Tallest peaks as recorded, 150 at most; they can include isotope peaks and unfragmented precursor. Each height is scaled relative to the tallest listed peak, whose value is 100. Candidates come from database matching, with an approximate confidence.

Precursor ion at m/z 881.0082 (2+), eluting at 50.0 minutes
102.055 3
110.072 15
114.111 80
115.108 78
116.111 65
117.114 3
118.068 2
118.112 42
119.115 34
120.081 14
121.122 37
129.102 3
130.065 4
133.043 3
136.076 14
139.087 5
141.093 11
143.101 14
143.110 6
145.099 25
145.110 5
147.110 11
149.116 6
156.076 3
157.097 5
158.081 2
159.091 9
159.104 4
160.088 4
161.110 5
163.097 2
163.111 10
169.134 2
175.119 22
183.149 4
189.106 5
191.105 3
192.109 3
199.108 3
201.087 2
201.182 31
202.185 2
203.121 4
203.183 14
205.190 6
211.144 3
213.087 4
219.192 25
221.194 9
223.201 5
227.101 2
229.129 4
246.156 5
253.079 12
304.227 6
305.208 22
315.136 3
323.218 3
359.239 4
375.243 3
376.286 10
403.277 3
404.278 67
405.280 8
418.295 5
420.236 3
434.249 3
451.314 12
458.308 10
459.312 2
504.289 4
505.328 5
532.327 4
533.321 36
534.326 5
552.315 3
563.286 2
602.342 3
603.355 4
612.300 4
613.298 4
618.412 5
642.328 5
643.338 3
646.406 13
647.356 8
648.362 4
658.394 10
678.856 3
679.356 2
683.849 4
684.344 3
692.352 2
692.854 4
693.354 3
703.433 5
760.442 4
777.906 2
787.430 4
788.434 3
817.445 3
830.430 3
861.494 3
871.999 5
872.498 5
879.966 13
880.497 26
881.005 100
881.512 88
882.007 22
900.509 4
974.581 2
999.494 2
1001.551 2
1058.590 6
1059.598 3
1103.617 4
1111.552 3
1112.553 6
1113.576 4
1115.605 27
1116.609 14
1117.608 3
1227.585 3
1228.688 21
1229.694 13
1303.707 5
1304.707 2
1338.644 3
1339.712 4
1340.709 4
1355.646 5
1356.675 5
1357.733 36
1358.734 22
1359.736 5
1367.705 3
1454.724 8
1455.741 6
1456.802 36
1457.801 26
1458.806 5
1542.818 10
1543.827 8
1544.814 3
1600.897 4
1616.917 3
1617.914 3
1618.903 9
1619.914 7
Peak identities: [(175.12, "y1"), (246.16, "y2"), (359.24, "y3"), (458.31, "y4"), (658.39, "y6"), (787.43, "y7"), (900.51, "y8"), (1001.55, "y9"), (1058.59, "y10"), (1115.61, "y11"), (1228.69, "y12"), (1357.73, "y13"), (404.28, "b1"), (533.32, "b2"), (646.41, "b3"), (703.43, "b4"), (760.44, "b5"), (861.49, "b6"), (974.58, "b7"), (1103.62, "b8"), (1303.71, "b10"), (229.13, "y2-NH3"), (1339.71, "y13-H2O"), (376.29, "a1"), (505.33, "a2"), (618.41, "a3"), (872.00, "precursor-H2O 2+"), (881.01, "precursor 2+"), (102.06, "imm(E)"), (114.11, "reporter ion"), (115.11, "reporter ion"), (116.11, "reporter ion"), (117.11, "reporter ion"), (118.11, "reporter ion"), (119.12, "reporter ion"), (121.12, "reporter ion"), (405.28, "b1 isotope"), (459.31, "y4 isotope"), (534.33, "b2 isotope"), (788.43, "y7 isotope"), (872.50, "precursor-H2O 2+ isotope"), (881.51, "precursor 2+ isotope"), (882.01, "precursor 2+ 2nd isotope"), (1059.60, "y10 isotope"), (1116.61, "y11 isotope"), (1117.61, "y11 2nd isotope"), (1229.69, "y12 isotope"), (1304.71, "b10 isotope"), (1340.71, "y13-H2O isotope"), (1358.73, "y13 isotope"), (1359.74, "y13 2nd isotope")]
Peptide call: (+304.21)-VELGGTLEAEVIAR - near certain
Mods: an iTRAQ 8-plex tag on the N-terminus | Molecular formula: C70[13C]7H133N20[15N]O25 | Mass error: +1.8 ppm | Bonds covered: 12 of 13 | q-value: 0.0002 | Taxon: Penaeus vannamei | Residues whose order the peaks leave open: A9-E10

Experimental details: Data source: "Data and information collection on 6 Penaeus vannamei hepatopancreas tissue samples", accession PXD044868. Sample source (organism): Penaeus vannamei. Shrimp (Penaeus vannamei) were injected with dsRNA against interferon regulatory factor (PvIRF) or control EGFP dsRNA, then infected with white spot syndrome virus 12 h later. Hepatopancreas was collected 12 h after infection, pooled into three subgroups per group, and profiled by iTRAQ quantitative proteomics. Sample conditions: material: hepatopancreas; treatment: white spot syndrome virus infection; time: 12 h post infection. The protein sample was treated with trypsin for digestion. The mass spectrometer was Q Exactive HF.